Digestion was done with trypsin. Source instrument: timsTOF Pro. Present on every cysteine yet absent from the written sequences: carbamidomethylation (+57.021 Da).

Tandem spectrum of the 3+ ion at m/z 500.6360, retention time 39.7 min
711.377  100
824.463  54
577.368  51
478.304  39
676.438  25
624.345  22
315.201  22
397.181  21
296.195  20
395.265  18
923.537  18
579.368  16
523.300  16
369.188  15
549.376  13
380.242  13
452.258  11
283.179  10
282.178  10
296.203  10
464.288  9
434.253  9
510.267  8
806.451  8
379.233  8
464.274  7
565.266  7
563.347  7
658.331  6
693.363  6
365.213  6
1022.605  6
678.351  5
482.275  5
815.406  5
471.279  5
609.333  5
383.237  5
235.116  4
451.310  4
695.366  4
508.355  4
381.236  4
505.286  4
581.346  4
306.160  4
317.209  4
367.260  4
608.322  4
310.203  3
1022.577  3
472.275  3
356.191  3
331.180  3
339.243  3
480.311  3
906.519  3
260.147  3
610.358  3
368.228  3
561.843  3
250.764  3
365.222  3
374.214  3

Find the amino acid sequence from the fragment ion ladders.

The neutral mass calculated from the precursor m/z 500.6360 and charge 3+ is 1498.886 Da.

Here is the y series, read from the C-terminus and starting from water plus a proton (19.018):
y ion 315.201: +296.183 = residues not identified by this step
y ion 452.258: +137.057 = H
y ion 523.300: +71.042 = A
y ion 624.345: +101.045 = T
y ion 711.377: +87.032 = S
y ion 824.463: +113.086 = L/I
y ion 923.537: +99.074 = V
y ion 1022.605: +99.068 = V
From the last y ion up to MH+: 477.29 = residues not identified by this step

b series, read from the N-terminus, starting from a proton (1.007):
b ion 282.178: +281.171 = residues not identified by this step
b ion 379.233: +97.055 = P
b ion 478.304: +99.071 = V
b ion 577.368: +99.064 = V
b ion 676.438: +99.070 = V

What the steps support is [gap 281.171]PVVVLSTAH[gap 296.183]; they leave the rest open. L stands for leucine or isoleucine, which have the same mass.

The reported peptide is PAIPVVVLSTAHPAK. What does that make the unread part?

- PAI: calculated 281.174, observed 281.171
- PAK: calculated 296.185, observed 296.183
The peptide's calculated mass is 1498.887 Da.

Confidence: 99%
Peak labels:
282.178	b3
296.195	int. PVV
315.201	y3
356.191	y7++
379.233	b4
395.265	int. PVVV
397.181	int. STAH
434.253	y4-H2O
452.258	y4
478.304	b5
523.300	y5
549.376	a6
577.368	b6
624.345	y6
676.438	b7
693.363	y7-H2O
711.377	y7
806.451	y8-H2O
824.463	y8
906.519	y9-NH3
923.537	y9
1022.605	y10